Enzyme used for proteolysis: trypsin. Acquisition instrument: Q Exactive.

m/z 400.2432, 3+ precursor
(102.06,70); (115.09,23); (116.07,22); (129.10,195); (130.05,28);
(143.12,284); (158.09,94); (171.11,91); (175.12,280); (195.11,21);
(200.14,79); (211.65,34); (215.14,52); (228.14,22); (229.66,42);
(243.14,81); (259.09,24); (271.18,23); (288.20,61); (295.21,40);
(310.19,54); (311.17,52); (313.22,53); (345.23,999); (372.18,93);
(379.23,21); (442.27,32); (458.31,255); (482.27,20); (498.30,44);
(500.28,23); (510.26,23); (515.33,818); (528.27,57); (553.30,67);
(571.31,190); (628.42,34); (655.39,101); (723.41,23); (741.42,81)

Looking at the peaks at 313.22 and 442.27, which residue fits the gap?
The gap comes to 129.05. The residue that fits is glutamate (E), residue mass 129.04.

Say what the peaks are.
102.06: imm E, 143.12: internal-LG-28, 158.09: y1-17, 171.11: internal-LG, 175.12: y1, 200.14: b2, 215.14: internal-LE-28, 228.14: internal-GLG, 229.66: y4(2+), 243.14: internal-LE, 259.09: internal-EE, 271.18: y2-17, 288.20: y2, 295.21: b3-18, 313.22: b3, 345.23: y3, 372.18: internal-LEE, 379.23: y7(2+), 442.27: b4, 458.31: y4, 498.30: y5-17, 500.28: internal-KLEE, 515.33: y5, 553.30: b5-18, 571.31: b5, 628.42: y6, 723.41: b7-18, 741.42: b7

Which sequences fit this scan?
AKLEELGLGLR (very high, 98%)

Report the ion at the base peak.
m/z 345.23 is due to y3, that is, the last 3 residues (GLR), charge 1+.

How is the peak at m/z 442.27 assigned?
m/z 442.27, ion b4, the first 4 residues (AKLE), charge 1+.